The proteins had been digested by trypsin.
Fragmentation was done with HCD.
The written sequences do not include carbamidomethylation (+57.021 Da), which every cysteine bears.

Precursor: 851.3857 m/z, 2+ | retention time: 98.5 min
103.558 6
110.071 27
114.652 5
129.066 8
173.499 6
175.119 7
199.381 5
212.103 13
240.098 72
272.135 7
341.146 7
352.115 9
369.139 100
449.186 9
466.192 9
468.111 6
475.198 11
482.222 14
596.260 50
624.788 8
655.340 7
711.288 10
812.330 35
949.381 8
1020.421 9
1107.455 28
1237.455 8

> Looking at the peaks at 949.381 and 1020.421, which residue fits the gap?
A residue mass of 71.037, that of alanine (A), matches the observed gap of 71.040.

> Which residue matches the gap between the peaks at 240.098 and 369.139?
The observed gap, 129.041, agrees with the residue mass of glutamate (E), 129.043.

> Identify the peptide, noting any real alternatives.
[-17.0265]-QQELLSAHTDFCNR [99%]

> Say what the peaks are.
imm. H 110.071, y1 175.119, a2 212.103, b2 240.098, y2-NH3 272.135, a3 341.146, b3-NH3 352.115, b3 369.139, y3 449.186, y7-H2O++ 466.192, y7++ 475.198, b4 482.222, y4 596.260, y5 711.288, y6 812.330, y7 949.381, y8 1020.421, y9 1107.455

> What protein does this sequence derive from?
E3 ubiquitin-protein ligase ZNF598 (ZNF598, Q86UK7), residues 824 to 837.